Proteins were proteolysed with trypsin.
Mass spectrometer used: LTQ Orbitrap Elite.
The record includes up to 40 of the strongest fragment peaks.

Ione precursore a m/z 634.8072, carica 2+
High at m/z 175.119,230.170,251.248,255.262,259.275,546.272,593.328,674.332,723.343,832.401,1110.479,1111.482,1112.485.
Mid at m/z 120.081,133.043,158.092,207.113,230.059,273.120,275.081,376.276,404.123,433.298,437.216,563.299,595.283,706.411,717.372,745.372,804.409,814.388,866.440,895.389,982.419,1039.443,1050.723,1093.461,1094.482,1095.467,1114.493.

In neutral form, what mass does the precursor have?
It is 1267.600 Da, since (m/z − 1.00728) × 2 gives that value.

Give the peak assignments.
175.119 (y(1) +R), 437.216 (y(3) +FD), 595.283 (y(5) +AS), 723.343 (y(6) +Q), 895.389 (y(8) +GD), 982.419 (y(9) +S), 546.272 (b(4)), 674.332 (b(5) +Q), 745.372 (b(6) +A), 832.401 (b(7) +S), 158.092 (y(1)-NH3), 273.120 (y(2)-NH3), 814.388 (b(7)-H2O), 717.372 (a(6)), 804.409 (a(7)), 120.081 (F immonium), 230.170 (intact tag)

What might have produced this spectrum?
(tmt)-GSGDQASFDR
Assignment confidence: 99%

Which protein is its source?
Uncharacterized protein (MGAL_10B038214, A0A8B6CNY4), residues 1025 to 1034; it is shared, with other genes numbering 1.

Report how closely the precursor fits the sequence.
Compared with the calculated m/z (634.8071), the error amounts to +0.2 ppm.

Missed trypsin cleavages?
No, none.